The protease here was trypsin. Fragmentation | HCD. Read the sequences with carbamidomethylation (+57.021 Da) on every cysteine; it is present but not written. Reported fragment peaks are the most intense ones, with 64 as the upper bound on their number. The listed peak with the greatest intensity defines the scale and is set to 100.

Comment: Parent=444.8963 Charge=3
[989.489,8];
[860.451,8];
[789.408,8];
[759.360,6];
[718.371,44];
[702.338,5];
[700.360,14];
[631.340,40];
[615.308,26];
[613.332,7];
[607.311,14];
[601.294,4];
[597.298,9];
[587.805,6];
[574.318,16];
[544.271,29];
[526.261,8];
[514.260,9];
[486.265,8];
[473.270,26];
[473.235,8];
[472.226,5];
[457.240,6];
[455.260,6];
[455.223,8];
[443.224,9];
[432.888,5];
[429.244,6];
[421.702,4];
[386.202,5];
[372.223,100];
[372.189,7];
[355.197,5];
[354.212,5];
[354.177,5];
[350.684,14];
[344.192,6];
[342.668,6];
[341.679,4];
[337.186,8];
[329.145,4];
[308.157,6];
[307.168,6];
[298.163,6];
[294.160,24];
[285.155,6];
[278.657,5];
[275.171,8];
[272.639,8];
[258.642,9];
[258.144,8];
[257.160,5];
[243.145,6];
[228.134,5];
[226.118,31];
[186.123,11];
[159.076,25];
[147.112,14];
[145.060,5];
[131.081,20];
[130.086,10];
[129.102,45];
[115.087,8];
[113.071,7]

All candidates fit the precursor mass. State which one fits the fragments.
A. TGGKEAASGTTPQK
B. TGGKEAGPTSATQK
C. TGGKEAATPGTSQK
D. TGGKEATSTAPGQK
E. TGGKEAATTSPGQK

TGGKEAASGTTPQK, listed as A. How many b and y ions match? 20 for A, 12 for B, 14 for C, 12 for D and 16 for E.

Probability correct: 0.99
Peak annotations:
y_3 372.223
y_1-H2O 129.102
y_7 718.371
y_6 631.340
internal-PQ 226.118
b_6 544.271
b_7 615.308
y_4 473.270
b_2 159.076
a_2 131.081
y_5 574.318
y_1 147.112
y_13-H2O++ 607.311
y_7-H2O++ 350.684
y_7-H2O 700.360
internal-GK 186.123
y_1-NH3 130.086
b_7-H2O 597.298
b_5 473.235
b_6-H2O 526.261
y_9 860.451
b_5-H2O 455.223
b_6++ 272.639
y_10 989.489
y_2-NH3 258.144
y_8 789.408
y_2 275.171
y_6-H2O 613.332
internal-GGKE 372.189
y_12++ 587.805
b_4 344.192
b_7++ 308.157
y_6-H2O++ 307.168
internal-GGK 243.145
b_8-H2O++ 342.668
b_9 759.360
y_4-H2O 455.260
y_3-H2O 354.212
b_11-H2O++ 472.226
internal-SG 145.060
b_8 702.338
y_3-NH3 355.197
y_8-H2O++ 386.202
y_4-H2O++ 228.134
y_5-H2O++ 278.657
y_2-H2O 257.160
b_10-H2O++ 421.702